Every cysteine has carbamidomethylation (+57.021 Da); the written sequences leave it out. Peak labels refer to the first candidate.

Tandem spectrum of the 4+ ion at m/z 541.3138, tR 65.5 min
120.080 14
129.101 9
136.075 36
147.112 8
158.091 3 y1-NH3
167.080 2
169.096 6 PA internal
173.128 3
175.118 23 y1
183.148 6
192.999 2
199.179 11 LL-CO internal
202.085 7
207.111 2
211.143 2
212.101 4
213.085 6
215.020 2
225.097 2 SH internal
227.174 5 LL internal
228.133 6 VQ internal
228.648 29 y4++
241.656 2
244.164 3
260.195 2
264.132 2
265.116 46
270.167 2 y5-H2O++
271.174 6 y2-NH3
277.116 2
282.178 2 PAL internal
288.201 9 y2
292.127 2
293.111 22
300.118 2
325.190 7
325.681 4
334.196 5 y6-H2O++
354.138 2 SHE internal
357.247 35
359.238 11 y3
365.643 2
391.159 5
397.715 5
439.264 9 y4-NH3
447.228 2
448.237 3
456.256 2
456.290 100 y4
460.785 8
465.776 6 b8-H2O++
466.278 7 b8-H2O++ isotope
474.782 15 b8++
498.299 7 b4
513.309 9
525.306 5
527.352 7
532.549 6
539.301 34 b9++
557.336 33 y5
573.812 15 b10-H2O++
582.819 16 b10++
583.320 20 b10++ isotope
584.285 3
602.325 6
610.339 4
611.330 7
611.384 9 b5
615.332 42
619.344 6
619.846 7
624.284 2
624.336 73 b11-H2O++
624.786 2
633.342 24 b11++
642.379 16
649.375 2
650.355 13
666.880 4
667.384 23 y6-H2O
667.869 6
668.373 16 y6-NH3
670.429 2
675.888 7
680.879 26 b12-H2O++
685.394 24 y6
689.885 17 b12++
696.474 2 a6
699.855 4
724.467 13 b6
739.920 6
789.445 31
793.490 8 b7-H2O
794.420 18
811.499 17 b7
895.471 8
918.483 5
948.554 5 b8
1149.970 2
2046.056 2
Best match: RLVELLSHESTLVQTPALR
Probability: 0.99
PTMs: none; Formula: C95H164N28O29; Calculated mass: 2161.2219 Da; Explained intensity: 57%; Bonds covered: 15 of 18; Protein's organism: Saccharomyces cerevisiae; Measured neutral mass: 2161.226 Da

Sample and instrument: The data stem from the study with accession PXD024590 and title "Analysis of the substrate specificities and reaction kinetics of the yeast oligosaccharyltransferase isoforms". Sample origin: Saccharomyces cerevisiae. Immunopurified OST complexes (Ost4-1D4 tag) digested by FASP with trypsin; for site occupancy, peptides deglycosylated with EndoH; C18 ZipTip desalting; nanoLC C18 on Q Exactive, HCD data-dependent MS/MS (400–2000 m/z for occupancy, 800–2000 m/z for glycoprofiling). The sample: strain: BY4742 derivative; material: purified oligosaccharyltransferase complex; genotype: OST3 complex only (ost6 deletion, OST3 overexpression, OST4-1D4 tag); extract: tryptic peptides, EndoH deglycosylated. Protease: trypsin. Measured on Q Exactive (HCD).